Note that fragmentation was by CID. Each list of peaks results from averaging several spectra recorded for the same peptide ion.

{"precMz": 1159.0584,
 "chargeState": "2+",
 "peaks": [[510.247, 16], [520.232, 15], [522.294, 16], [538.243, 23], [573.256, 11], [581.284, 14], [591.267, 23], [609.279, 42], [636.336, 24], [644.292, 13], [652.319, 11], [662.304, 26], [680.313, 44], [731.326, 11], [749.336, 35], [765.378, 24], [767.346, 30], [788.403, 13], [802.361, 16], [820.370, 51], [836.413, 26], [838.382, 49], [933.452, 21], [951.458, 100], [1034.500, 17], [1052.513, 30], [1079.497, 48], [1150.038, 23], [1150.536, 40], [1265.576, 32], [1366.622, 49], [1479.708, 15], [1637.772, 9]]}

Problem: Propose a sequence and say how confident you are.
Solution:
  YSSSLAASAITWQDAENSFLR	very high

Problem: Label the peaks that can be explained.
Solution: {"y4": 522.294, "y5": 636.336, "y6": 765.378, "y7": 836.413, "y9": 1079.497, "y10": 1265.576, "y12": 1479.708, "y14": 1637.772, "b5": 538.243, "b6": 609.279, "b7": 680.313, "b8": 767.346, "b9": 838.382, "b10": 951.458, "b11": 1052.513, "b5-H2O": 520.232, "b6-H2O": 591.267, "b7-H2O": 662.304, "b8-H2O": 749.336, "b9-H2O": 820.370, "b10-H2O": 933.452, "b11-H2O": 1034.500, "a5": 510.247, "a6": 581.284, "a7": 652.319, "p-H2O^2": 1150.038, "p-NH3^2": 1150.536}